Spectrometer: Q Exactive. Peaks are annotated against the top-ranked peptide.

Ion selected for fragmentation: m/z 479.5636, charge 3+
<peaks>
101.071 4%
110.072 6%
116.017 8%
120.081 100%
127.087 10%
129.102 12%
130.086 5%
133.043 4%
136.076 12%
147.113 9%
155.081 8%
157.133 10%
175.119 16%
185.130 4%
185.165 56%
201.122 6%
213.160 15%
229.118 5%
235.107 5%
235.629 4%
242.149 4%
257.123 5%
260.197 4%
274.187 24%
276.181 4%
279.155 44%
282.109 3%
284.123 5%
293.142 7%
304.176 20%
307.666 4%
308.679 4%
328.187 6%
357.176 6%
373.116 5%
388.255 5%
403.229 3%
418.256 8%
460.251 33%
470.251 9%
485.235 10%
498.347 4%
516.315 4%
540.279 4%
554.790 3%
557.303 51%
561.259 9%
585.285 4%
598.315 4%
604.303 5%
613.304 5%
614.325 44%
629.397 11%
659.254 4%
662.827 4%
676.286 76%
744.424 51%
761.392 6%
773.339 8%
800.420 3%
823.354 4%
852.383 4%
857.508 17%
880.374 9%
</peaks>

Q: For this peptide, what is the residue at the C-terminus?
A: R, that is, arginine.

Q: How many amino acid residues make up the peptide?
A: The peptide has 12 residues.

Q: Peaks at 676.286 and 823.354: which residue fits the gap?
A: The spacing of 147.068 matches phenylalanine (F), whose residue mass is 147.068.

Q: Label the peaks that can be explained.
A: {"y(1) +R": 175.119, "y(2) +V": 274.187, "y(3) +E": 403.229, "y(4) +G": 460.251, "y(5) +P": 557.303, "y(5)^2+": 279.155, "y(6) +G": 614.325, "y(6)^2+": 307.666, "y(7) +F": 761.392, "b(2) +RF": 304.176, "b(4) +PC[Carbamidomethyl]": 561.259, "b(5) +D": 676.286, "b(6) +F": 823.354, "b(7) +G": 880.374, "y(5)-17": 540.279, "b(5)-17": 659.254, "a(2)": 276.181, "a(7)": 852.383, "int GP-28": 127.087, "int GP": 155.081, "int EV-28": 201.122, "int EV": 229.118, "int PGE": 284.123, "int PC[Carbamidomethyl]D": 373.116, "F immonium": 120.081, "C(cam) immonium": 133.043}

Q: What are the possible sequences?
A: RFPC[Carbamidomethyl]DFGPGEVR
Assignment confidence: 0.99

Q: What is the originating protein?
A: FRAS1-related extracellular matrix protein 2 (FREM2, Q5SZK8), residues 126 to 137.